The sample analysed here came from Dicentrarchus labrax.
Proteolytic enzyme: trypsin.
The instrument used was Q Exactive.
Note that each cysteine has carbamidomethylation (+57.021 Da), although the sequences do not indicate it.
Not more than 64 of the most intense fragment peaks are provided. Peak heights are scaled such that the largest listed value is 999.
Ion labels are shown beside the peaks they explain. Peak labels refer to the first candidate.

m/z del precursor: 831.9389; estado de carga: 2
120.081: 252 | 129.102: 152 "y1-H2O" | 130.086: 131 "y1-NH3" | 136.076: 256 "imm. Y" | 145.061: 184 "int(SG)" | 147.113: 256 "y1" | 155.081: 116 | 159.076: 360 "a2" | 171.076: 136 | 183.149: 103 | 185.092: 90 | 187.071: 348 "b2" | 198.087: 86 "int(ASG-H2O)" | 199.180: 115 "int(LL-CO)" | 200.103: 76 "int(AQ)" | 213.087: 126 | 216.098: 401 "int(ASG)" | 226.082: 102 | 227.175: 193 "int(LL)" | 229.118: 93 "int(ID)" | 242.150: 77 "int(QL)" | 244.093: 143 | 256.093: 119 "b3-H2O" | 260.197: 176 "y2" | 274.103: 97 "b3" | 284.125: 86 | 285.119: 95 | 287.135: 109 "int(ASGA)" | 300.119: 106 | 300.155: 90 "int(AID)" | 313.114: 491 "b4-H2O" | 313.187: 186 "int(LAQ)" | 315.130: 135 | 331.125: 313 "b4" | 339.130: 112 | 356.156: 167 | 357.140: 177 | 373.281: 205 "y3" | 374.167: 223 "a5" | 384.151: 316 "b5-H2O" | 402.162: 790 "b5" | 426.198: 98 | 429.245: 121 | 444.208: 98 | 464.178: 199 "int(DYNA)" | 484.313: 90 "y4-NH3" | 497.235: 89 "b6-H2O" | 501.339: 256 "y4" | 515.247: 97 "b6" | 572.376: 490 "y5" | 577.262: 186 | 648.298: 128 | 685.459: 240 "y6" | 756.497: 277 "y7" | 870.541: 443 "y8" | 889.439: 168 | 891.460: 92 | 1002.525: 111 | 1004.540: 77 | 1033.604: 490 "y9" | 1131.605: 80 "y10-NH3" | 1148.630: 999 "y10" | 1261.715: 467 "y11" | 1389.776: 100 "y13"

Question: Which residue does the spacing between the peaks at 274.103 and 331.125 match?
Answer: The match is glycine (G): gap 57.022, residue mass 57.021.

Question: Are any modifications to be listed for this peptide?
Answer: Modifications to report: none.

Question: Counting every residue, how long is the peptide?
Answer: Its length is 16 residues.

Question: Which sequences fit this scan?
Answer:
1. DASGAIDYNALAQLLK (99%)

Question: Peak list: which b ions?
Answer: b2, b3, b4, b5 and b6.

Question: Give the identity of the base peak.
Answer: m/z 1148.630 corresponds to y10, i.e. the last 10 residues (DYNALAQLLK), charge 1+.

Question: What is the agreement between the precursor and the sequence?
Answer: Theoretical m/z = 831.9385, thus error = +0.5 ppm.

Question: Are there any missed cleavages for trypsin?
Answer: None.